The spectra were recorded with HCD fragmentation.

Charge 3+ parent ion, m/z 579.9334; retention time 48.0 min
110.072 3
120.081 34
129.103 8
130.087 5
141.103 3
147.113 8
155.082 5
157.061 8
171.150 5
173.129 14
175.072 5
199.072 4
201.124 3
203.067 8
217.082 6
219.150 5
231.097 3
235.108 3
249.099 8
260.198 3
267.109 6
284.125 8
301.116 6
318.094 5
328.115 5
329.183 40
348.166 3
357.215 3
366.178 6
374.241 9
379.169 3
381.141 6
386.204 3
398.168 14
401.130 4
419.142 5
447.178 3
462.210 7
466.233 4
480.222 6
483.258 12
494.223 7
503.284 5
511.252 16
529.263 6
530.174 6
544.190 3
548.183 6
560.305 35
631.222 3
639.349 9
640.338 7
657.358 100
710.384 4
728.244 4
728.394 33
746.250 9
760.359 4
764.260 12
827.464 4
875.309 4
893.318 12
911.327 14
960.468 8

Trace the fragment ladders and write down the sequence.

The precursor ion at m/z 579.9334 carries charge 3+, so its neutral mass is 1736.778 Da.

y ladder, read from the C-terminal end, beginning with water plus a proton (19.018):
y1 147.113: +128.095 = K
y2 260.198: +113.085 = L/I
y3 374.241: +114.043 = N
y4 503.284: +129.043 = E
y5 560.305: +57.021 = G
y6 657.358: +97.053 = P
y7 728.394: +71.036 = A
y8 827.464: +99.070 = V
Spacing between the final y ion and MH+: 910.32 = a gap (residues unknown)

Beginning at a proton (1.007), read the b ions from the N-terminus:
b2 203.067: +202.060 = possibly A + M, or D + S (order not shown)
b3 318.094: +115.027 = D
b4 419.142: +101.048 = T
b5 548.183: +129.041 = E
b7 764.260: +216.077 = possibly D + T, or E + S (order not shown)
b8 911.327: +147.067 = F

Sequence with mass gaps: <gap 202.060>DTE<gap 216.077>FVAPGENLK. Mass does not tell L from I, so L stands for either.

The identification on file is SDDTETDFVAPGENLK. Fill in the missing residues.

SD weighs 202.059, for the gap of 202.060.
TD weighs 216.075, for the gap of 216.077.
Total: 1736.774 Da calculated, 1736.778 Da from the precursor.

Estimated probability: 0.99
Ions assigned:
657.358 y6+
329.183 y6++
560.305 y5+
120.081 immonium F
728.394 y7+
511.252 internal PGENL
911.327 b8+
398.168 internal PGEN
764.260 b7+
893.318 b8-H2O+
374.241 y3+
746.250 b7-H2O+
639.349 y6-H2O+
284.125 internal PGE
129.103 y1-H2O+
203.067 b2+
147.113 y1+
301.116 internal GEN
530.174 b5-H2O+
217.082 internal DT
548.183 b5+
419.142 b4+
130.087 y1-NH3+
503.284 y4+
175.072 a2+
318.094 b3+
155.082 internal PG
710.384 y7-H2O+
199.072 internal DT-H2O
401.130 b4-H2O+
827.464 y8+
631.222 b6-H2O+
260.198 y2+
357.215 y3-NH3+
231.097 internal TE